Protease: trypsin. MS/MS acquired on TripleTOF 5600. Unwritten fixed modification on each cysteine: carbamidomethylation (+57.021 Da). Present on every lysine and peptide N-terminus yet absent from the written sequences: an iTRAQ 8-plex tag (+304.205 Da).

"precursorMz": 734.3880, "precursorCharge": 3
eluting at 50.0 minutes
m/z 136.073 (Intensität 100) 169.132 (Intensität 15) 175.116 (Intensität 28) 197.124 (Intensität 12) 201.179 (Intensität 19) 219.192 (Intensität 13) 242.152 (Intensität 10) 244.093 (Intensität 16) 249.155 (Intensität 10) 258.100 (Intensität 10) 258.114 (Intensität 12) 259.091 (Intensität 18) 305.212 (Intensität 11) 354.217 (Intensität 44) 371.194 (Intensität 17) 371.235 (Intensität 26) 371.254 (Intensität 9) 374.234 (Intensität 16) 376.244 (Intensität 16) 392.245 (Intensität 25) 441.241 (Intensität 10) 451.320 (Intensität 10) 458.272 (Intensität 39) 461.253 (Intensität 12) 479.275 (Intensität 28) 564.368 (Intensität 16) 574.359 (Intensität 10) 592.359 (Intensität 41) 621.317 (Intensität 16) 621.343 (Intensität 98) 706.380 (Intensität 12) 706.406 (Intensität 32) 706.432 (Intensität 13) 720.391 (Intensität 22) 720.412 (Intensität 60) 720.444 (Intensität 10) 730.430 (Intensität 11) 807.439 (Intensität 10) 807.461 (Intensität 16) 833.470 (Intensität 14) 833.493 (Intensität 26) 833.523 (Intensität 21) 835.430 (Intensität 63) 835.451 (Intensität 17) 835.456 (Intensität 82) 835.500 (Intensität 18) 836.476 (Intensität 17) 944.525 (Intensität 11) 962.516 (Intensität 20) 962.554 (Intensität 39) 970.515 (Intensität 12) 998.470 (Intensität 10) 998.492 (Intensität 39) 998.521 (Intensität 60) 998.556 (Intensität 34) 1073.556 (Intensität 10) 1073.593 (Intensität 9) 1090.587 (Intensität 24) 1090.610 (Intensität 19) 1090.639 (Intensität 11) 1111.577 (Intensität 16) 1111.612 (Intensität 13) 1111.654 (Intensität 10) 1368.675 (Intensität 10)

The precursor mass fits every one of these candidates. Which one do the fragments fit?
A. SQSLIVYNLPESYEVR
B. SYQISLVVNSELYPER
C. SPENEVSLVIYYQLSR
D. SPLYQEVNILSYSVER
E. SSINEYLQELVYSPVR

E. Count the b and y ions that match: 5 for A, 2 for B, 3 for C, 2 for D and 16 for E.

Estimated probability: 99%
Annotated peaks:
| m/z | ion |
|---|---|
| 136.073 | immonium Y |
| 175.116 | y(1) |
| 242.152 | internal LQ |
| 244.093 | internal NE |
| 305.212 | cleaved tag |
| 354.217 | y(3)-NH3 |
| 371.194 | internal LQE |
| 371.235 | y(3) |
| 392.245 | b(1) |
| 441.241 | y(4)-NH3 |
| 458.272 | y(4) |
| 479.275 | b(2) |
| 564.368 | a(3) |
| 574.359 | b(3)-H2O |
| 592.359 | b(3) |
| 621.343 | y(5) |
| 706.406 | b(4) |
| 720.412 | y(6) |
| 833.493 | y(7) |
| 835.451 | b(5) |
| 944.525 | y(8)-H2O |
| 962.516 | y(8) |
| 970.515 | a(6) |
| 998.521 | b(6) |
| 1073.556 | y(9)-NH3 |
| 1090.587 | y(9) |
| 1111.577 | b(7) |
| 1368.675 | b(9) |